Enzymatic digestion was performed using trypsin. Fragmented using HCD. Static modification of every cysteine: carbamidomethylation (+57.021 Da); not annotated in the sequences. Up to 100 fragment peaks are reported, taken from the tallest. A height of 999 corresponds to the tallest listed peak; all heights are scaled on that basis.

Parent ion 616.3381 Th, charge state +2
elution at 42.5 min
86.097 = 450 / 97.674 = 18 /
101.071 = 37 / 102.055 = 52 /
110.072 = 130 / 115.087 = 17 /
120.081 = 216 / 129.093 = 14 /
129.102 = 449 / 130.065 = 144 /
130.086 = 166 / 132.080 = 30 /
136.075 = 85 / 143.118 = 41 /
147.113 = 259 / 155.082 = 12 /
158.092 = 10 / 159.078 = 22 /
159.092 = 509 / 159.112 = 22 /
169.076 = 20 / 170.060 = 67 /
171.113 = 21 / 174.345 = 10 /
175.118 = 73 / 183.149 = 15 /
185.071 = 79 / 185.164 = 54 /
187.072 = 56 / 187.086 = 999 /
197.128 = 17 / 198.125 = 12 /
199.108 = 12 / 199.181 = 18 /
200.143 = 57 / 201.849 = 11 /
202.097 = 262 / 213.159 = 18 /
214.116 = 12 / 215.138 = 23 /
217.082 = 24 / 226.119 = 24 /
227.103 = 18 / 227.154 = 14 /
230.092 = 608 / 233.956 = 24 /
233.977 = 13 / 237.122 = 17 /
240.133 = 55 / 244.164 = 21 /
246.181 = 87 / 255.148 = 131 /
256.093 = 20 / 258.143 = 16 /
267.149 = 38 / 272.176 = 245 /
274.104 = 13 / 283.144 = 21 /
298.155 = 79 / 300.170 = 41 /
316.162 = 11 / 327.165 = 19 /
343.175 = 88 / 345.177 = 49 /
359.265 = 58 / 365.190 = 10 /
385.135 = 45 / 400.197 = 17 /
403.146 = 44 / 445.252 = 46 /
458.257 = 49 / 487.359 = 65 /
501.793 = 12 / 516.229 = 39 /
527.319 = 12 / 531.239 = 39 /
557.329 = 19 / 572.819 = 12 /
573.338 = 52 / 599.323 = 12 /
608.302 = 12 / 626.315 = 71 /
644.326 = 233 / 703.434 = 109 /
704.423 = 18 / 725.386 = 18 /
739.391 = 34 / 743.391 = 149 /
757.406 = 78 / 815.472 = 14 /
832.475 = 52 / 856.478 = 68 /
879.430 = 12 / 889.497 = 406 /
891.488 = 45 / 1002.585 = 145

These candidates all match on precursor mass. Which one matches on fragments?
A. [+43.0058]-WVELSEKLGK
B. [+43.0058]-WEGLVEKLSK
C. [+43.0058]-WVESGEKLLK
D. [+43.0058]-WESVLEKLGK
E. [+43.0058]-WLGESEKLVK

Selected: E, [+43.0058]-WLGESEKLVK. Matched b and y ions per candidate: 4 for A, 5 for B, 4 for C, 4 for D and 13 for E.

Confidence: 99%
Fragment assignments: 86.097 is imm L/I, 102.055 is imm E, 129.102 is y1-H2O, 130.086 is y1-NH3, 143.118 is int(LG-CO), 147.113 is y1, 159.092 is imm W, 171.113 is int(LG), 185.164 is int(LV-CO), 187.072 is int(GE), 202.097 is a1, 213.159 is int(LV), 217.082 is int(ES), 230.092 is b1, 240.133 is int(EK-H2O), 246.181 is y2, 256.093 is int(GES-H2O), 258.143 is int(EK), 274.104 is int(GES), 327.165 is int(SEK-H2O), 343.175 is b2, 345.177 is int(SEK), 359.265 is y3, 400.197 is b3, 403.146 is int(GESE), 445.252 is y8++, 458.257 is int(SEKL), 487.359 is y4, 501.793 is y9++, 703.434 is y6, 832.475 is y7, 889.497 is y8, 1002.585 is y9